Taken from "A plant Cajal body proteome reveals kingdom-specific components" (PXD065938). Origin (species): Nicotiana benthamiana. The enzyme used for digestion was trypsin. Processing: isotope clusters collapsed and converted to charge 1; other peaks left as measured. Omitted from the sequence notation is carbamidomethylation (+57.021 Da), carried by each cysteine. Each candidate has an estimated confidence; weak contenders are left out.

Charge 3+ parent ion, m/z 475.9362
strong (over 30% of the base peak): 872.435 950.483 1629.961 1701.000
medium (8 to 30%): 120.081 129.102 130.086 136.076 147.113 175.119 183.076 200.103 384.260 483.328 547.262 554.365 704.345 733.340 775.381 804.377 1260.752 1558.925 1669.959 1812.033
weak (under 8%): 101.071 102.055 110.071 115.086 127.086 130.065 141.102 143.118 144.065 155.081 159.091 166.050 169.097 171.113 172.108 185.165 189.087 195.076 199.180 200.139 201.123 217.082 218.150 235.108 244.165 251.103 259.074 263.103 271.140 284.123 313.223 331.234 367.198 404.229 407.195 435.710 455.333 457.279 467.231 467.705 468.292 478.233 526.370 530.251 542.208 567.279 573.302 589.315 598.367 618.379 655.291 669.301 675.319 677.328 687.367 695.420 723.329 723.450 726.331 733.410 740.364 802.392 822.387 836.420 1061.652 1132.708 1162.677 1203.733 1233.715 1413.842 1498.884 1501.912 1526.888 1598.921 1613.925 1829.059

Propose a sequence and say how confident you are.
1) KAVAIAPADEELAK (99%)

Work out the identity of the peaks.
147.11 y1 | 218.15 y2 | 331.23 y3 | 589.32 y5 | 704.35 y6 | 775.38 y7 | 872.44 y8 | 200.14 b2 | 483.33 b5 | 554.37 b6 | 129.10 y1-H2O | 130.09 y1-NH3 | 201.12 y2-NH3 | 313.22 y3-H2O | 141.10 b3-H2O++ | 455.33 a5 | 526.37 a6 | 284.12 internal PAD | 542.21 internal PADEE | 655.29 internal PADEEL | 102.06 imm(E)